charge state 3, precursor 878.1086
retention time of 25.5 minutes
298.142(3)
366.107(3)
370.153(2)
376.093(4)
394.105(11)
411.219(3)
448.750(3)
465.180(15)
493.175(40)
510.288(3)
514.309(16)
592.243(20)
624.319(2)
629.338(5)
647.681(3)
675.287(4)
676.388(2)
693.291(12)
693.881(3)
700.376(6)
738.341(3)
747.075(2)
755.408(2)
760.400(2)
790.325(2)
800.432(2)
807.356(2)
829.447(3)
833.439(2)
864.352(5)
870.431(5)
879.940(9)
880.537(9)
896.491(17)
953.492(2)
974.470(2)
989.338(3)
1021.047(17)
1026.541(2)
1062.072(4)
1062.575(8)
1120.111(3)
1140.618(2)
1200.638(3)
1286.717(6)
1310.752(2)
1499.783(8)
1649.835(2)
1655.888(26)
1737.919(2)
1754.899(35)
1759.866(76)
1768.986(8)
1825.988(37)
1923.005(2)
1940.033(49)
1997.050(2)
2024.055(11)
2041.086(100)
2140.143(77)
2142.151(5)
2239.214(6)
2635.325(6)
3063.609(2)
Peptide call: C[Pyro-carbamidomethyl]SYVVTNGLGVNVFKDPVADPNKR, 0.70
Observed mass: 2631.304 Da
Labelled peaks:
298.142(3) "unassigned"
366.107(3) "a3"
370.153(2) "unassigned"
376.093(4) "b3-H2O"
394.105(11) "b3"
411.219(3) "unassigned"
448.750(3) "y8 2+"
465.180(15) "a4"
493.175(40) "b4"
510.288(3) "unassigned"
514.309(16) "y4"
592.243(20) "b5"
624.319(2) "unassigned"
629.338(5) "y5"
647.681(3) "unassigned"
675.287(4) "b6-H2O"
676.388(2) "unassigned"
693.291(12) "b6"
693.881(3) "unassigned"
700.376(6) "y6"
738.341(3) "unassigned"
747.075(2) "y21 3+"
755.408(2) "unassigned"
760.400(2) "unassigned"
790.325(2) "unassigned"
800.432(2) "unassigned"
807.356(2) "unassigned"
829.447(3) "unassigned"
833.439(2) "unassigned"
864.352(5) "b8"
870.431(5) "unassigned"
879.940(9) "unassigned"
880.537(9) "unassigned"
896.491(17) "y8"
953.492(2) "unassigned"
974.470(2) "unassigned"
989.338(3) "unassigned"
1021.047(17) "y19 2+"
1026.541(2) "unassigned"
1062.072(4) "y20-NH3 2+"
1062.575(8) "y20-NH3 2+ M+1"
1120.111(3) "y21 2+"
1140.618(2) "unassigned"
1200.638(3) "unassigned"
1286.717(6) "unassigned"
1310.752(2) "unassigned"
1499.783(8) "y13"
1649.835(2) "unassigned"
1655.888(26) "y15"
1737.919(2) "unassigned"
1754.899(35) "unassigned"
1759.866(76) "unassigned"
1768.986(8) "y16"
1825.988(37) "y17"
1923.005(2) "y18-NH3"
1940.033(49) "y18"
1997.050(2) "unassigned"
2024.055(11) "y19-NH3"
2041.086(100) "y19"
2140.143(77) "y20"
2142.151(5) "unassigned"
2239.214(6) "y21"
2635.325(6) "unassigned"
3063.609(2) "unassigned"

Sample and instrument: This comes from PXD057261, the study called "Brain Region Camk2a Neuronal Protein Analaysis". Sample origin: Mus musculus. Sample details: extract: BONCAT-labelled protein enrichment (DBCO beads). The enzyme used for digestion was trypsin. These spectra were measured on timsTOF Pro.